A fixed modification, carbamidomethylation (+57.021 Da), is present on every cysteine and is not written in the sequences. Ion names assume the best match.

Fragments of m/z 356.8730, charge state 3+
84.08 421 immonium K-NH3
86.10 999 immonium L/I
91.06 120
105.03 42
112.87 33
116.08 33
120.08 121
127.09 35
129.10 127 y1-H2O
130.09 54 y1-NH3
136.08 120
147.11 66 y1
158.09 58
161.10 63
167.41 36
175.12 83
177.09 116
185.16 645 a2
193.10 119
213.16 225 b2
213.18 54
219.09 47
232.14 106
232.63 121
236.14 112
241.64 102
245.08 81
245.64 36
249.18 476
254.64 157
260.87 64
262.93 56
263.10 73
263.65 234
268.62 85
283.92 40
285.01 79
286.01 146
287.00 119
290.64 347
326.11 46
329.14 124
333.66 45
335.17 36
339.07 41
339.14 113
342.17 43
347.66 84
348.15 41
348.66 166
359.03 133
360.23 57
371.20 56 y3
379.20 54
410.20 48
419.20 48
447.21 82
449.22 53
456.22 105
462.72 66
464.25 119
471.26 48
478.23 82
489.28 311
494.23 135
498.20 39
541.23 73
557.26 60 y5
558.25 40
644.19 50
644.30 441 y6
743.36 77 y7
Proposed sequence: LVLVSGESHK
Reliability: confident
Mods: none
Chemical formula: C47H81N13O15
Explained intensity: 35%
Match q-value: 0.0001
Organism: Bacillus atrophaeus
Precursor neutral mass: 1067.597 Da
Order not fixed by the main ion series: L1-V2, G6-E7, S8-H9

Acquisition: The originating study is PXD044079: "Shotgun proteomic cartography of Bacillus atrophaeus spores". Material from Bacillus atrophaeus ATCC 9372 was analysed. The sample: strain: ATCC 9372; material: spores; extract: SDS-PAGE single band, trypsin digest. Peptides were generated by digestion with trypsin. Tandem mass spectra were obtained on Q Exactive HF.